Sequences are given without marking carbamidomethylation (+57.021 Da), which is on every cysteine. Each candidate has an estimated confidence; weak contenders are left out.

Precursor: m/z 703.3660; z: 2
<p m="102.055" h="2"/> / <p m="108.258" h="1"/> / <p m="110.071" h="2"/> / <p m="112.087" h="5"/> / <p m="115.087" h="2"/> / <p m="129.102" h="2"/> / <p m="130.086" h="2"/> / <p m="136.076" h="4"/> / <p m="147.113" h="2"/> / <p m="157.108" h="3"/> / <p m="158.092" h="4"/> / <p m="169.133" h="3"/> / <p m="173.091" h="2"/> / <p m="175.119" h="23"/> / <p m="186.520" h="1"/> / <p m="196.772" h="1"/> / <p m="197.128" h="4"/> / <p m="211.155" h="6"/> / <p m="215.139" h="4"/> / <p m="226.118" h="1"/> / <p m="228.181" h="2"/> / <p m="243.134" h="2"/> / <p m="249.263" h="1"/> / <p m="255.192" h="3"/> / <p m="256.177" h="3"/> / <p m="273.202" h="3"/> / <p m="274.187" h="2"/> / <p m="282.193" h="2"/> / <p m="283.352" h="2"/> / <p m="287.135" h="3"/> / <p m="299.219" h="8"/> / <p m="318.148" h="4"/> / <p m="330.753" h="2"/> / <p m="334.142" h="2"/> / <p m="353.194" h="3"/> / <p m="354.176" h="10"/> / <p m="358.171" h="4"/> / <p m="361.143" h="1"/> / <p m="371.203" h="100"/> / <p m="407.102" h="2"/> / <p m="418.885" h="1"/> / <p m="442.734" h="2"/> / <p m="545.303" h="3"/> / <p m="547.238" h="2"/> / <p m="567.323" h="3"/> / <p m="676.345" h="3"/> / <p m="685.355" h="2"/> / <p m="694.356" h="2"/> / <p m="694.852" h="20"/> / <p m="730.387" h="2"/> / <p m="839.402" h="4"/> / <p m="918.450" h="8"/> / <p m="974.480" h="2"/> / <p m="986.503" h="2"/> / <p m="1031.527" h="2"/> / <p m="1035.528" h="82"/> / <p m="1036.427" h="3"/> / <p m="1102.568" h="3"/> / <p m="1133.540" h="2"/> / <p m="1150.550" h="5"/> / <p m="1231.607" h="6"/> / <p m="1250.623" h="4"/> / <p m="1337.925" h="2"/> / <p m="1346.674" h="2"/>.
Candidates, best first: {"RVDPVYMGLAER": "confident, 99%"}
Monoisotopic mass: 1404.7184 Da | Precursor mass error: -0.7 ppm | Bond coverage: 9 of 11 | Protein's organism: Dicentrarchus labrax
Fragment assignments: 371.203 [b3] | 1035.528 [y9] | 175.119 [y1] | 694.852 [parent-NH3²⁺] | 354.176 [b3-NH3] | 918.450 [b8] | 1231.607 [b11] | 112.087 [Imm-R-NH3] | 1150.550 [y10] | 358.171 [y3-NH3] | 839.402 [y7] | 158.092 [y1-NH3] | 197.128 [internal PV] | 136.076 [Imm-Y] | 287.135 [y2-NH3] | 157.108 [y1-H2O] | 1102.568 [b10] | 567.323 [b5] | 353.194 [b3-H2O] | 676.345 [y6] | 256.177 [b2] | 169.133 [internal PV-CO] | 545.303 [y5] | 730.387 [b6] | 1031.527 [b9] | 102.055 [Imm-E] | 228.181 [a2] | 694.356 [parent-H2O²⁺]

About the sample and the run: The sample was obtained from Dicentrarchus labrax. Digested with trypsin. Spectra were acquired on Q Exactive.